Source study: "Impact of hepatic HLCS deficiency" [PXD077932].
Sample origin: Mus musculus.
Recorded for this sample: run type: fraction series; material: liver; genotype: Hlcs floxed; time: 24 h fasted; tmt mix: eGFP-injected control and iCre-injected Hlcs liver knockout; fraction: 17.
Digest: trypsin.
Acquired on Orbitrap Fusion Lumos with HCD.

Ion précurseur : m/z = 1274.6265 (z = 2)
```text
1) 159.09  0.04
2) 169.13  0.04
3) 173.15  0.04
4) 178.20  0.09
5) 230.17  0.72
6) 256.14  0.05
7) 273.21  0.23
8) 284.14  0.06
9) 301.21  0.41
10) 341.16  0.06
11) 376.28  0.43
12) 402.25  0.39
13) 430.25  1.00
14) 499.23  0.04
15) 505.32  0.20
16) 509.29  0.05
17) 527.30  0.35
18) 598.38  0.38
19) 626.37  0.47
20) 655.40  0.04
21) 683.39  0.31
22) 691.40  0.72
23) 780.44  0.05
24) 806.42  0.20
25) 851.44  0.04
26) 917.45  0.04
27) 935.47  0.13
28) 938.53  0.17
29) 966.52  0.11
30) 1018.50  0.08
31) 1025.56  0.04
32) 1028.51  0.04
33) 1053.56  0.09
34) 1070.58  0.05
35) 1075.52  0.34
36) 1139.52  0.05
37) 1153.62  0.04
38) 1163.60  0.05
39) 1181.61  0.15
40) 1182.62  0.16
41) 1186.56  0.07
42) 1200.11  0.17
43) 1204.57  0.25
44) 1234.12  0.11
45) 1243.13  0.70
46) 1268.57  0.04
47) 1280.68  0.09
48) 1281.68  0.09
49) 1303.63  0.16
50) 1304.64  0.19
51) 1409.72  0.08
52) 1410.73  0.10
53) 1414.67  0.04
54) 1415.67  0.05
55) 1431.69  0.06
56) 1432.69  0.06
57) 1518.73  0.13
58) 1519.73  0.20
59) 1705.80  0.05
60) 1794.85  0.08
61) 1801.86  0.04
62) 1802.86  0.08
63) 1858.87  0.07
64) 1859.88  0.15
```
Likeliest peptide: [TMT6plex]-AEPVGPWSQVEGM[Oxidation]EDWEK[TMT6plex] (0.99)
Modifications: a TMT 6/10/11-plex tag on the N-terminus, oxidation on M13 and a TMT 6/10/11-plex tag on K18; Elemental formula: C108[13C]8H172N24[15N]2O36S; Theoretical neutral mass: 2547.2357 Da; Share of listed intensity explained: 84%; Cleavages seen: 16 of 17; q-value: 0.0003; Precursor neutral mass: 2547.238 Da; Order taken from the database: G12-M13
Interpreted peaks: 159.09 is Imm-W, 230.17 is whole tag, 256.14 is int. PW-CO, 273.21 is a1, 284.14 is int. PW, 301.21 is b1, 341.16 is int. GPW, 376.28 is y1, 402.25 is a2, 430.25 is b2, 499.23 is int. PWSQ, 505.32 is y2, 509.29 is b3-H2O, 527.30 is b3, 598.38 is a4, 626.37 is b4, 655.40 is a5, 683.39 is b5, 691.40 is y3, 780.44 is b6, 806.42 is y4, 917.45 is y5-H2O, 935.47 is y5, 938.53 is a7, 966.52 is b7, 1018.50 is y6-CH4SO, 1025.56 is a8, 1053.56 is b8, 1075.52 is y7-CH4SO, 1139.52 is y7, 1153.62 is a9, 1163.60 is b9-H2O, 1181.61 is b9, 1182.62 is b9 isotope, 1204.57 is y8-CH4SO, 1268.57 is y8, 1280.68 is b10, 1281.68 is b10 isotope, 1303.63 is y9-CH4SO, 1304.64 is y9-CH4SO isotope, 1409.72 is b11, 1410.73 is b11 isotope, 1431.69 is y10-CH4SO, 1432.69 is y10-CH4SO isotope, 1518.73 is y11-CH4SO, 1519.73 is y11-CH4SO isotope, 1801.86 is y13-CH4SO, 1802.86 is y13-CH4SO isotope, 1858.87 is y14-CH4SO